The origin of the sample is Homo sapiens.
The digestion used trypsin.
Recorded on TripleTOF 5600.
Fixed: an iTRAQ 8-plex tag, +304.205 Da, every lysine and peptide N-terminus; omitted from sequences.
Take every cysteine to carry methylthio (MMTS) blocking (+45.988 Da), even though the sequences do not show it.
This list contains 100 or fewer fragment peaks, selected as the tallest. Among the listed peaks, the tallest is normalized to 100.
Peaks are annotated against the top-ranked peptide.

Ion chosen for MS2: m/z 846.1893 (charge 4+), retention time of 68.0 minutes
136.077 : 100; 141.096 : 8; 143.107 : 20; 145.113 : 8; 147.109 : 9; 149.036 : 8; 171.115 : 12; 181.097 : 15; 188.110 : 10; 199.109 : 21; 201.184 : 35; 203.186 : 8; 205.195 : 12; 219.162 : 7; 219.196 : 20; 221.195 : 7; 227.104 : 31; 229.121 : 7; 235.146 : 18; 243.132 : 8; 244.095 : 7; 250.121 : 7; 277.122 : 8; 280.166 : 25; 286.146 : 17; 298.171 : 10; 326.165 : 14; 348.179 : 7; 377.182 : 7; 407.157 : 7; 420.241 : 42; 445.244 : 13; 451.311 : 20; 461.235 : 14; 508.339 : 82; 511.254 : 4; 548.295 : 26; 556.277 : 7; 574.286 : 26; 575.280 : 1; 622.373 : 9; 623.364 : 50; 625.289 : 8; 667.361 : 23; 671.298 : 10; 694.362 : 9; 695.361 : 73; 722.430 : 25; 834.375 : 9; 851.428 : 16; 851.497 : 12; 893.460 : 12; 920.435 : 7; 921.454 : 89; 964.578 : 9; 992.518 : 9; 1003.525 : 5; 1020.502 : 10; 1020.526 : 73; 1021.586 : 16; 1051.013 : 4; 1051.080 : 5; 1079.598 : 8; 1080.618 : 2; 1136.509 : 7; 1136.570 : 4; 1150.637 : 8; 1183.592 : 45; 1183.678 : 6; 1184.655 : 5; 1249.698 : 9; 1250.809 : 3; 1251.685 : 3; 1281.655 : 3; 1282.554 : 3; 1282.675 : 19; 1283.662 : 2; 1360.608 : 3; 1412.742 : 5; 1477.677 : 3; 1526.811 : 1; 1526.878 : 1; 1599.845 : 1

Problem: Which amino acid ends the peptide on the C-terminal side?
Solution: Lysine [K].

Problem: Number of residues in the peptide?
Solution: The peptide is 24 residues long.

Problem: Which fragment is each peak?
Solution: 451.311 -> y1; 508.339 -> y2; 623.364 -> y3; 722.430 -> y4; 964.578 -> y6; 1079.598 -> y7; 1150.637 -> y8; 1249.698 -> y9; 1412.742 -> y10; 1526.811 -> y11; 420.241 -> b1; 548.295 -> b2; 695.361 -> b3; 921.454 -> b5; 1020.526 -> b6; 1183.592 -> b7; 1282.675 -> b8; 893.460 -> y13-NH3(2+); 667.361 -> a3; 171.115 -> int. VA; 181.097 -> int. PT-H2O; 199.109 -> int. PT; 227.104 -> int. PE; 243.132 -> int. IE; 377.182 -> int. NYV; 407.157 -> int. ENY; 445.244 -> int. PTVF; 461.235 -> int. YVPT; 574.286 -> int. PTVFE; 136.077 -> immonium Y

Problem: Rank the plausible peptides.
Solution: {"DQFPEVYVPTVFENYVADIEVDGK": "99%"}

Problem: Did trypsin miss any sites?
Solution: The peptide contains none.

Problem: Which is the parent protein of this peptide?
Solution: Transforming protein RhoA (RHOA, P61586), residues 28 to 51.

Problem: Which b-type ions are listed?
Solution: b1, b2, b3, b5, b6, b7 and b8.